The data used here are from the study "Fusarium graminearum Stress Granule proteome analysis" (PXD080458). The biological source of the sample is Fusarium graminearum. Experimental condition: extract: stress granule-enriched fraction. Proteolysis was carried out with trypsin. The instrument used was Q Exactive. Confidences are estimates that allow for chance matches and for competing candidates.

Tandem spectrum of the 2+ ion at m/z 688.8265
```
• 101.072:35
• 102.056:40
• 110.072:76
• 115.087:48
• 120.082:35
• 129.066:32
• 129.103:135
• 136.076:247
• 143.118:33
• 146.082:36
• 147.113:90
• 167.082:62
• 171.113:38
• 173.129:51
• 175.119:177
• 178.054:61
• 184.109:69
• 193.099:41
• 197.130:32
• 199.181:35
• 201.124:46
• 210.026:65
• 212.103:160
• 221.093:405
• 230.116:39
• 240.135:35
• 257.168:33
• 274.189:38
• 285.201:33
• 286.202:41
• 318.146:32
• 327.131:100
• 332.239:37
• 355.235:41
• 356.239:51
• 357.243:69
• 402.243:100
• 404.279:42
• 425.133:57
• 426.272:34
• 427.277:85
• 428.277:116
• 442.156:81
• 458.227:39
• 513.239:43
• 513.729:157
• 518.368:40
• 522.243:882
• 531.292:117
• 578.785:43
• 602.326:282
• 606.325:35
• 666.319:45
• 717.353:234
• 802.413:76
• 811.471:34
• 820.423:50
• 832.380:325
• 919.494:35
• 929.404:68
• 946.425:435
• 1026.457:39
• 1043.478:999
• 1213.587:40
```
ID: YGLPNDDAEQVR (confidence 99%)
Mods: none
Precursor mass error: +1.2 ppm
Bonds covered: 11 of 11
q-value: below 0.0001
Assigned peaks:
1043.48 → y9
522.24 → y9^2
946.43 → y8
221.09 → b2
832.38 → y7
602.33 → y5
136.08 → imm. Y
717.35 → y6
175.12 → y1
212.10 → internal PN
513.73 → y9-NH3^2
531.29 → y4
327.13 → internal PND
402.24 → y3
442.16 → internal PNDD
184.11 → internal PN-CO
929.40 → y8-NH3
513.24 → y9-H2O^2
578.79 → y10^2
193.10 → a2
1213.59 → y11
102.06 → imm. E
1026.46 → y9-NH3
171.11 → internal GL
274.19 → y2
101.07 → imm. Q
143.12 → internal GL-CO